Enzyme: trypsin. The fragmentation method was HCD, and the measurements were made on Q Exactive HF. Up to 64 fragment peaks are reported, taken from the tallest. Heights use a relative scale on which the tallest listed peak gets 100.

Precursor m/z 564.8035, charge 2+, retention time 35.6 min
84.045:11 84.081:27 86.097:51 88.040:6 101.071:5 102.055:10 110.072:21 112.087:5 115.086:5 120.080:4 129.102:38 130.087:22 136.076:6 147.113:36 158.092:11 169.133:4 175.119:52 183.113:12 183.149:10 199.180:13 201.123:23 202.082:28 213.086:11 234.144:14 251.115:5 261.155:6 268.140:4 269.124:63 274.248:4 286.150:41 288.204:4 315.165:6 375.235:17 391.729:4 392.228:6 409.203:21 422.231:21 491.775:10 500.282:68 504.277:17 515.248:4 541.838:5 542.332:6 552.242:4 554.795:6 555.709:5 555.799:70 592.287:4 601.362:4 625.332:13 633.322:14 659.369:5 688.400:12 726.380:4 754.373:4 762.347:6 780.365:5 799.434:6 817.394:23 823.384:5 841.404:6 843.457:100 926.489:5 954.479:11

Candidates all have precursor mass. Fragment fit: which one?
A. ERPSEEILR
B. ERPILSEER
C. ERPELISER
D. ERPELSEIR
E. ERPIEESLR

The answer is ERPIEESLR, option E.

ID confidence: 0.99
Annotated peaks: y1 at 175.119 | y2 at 288.204 | y3 at 375.235 | y4 at 504.277 | y5 at 633.322 | y7 at 843.457 | y7^2 at 422.231 | y8^2 at 500.282 | b2 at 286.150 | b5 at 625.332 | b6 at 754.373 | b7 at 841.404 | b8 at 954.479 | y1-17 at 158.092 | y8-17^2 at 491.775 | b2-18 at 268.140 | b2-17 at 269.124 | a1 at 102.055 | a6 at 726.380 | a8 at 926.489 | precursor-18^2 at 555.799 | internal SL-18 at 183.113 | internal SL at 201.123 | imm(E-18) at 84.045 | imm(L/I) at 86.097 | imm(R-17) at 112.087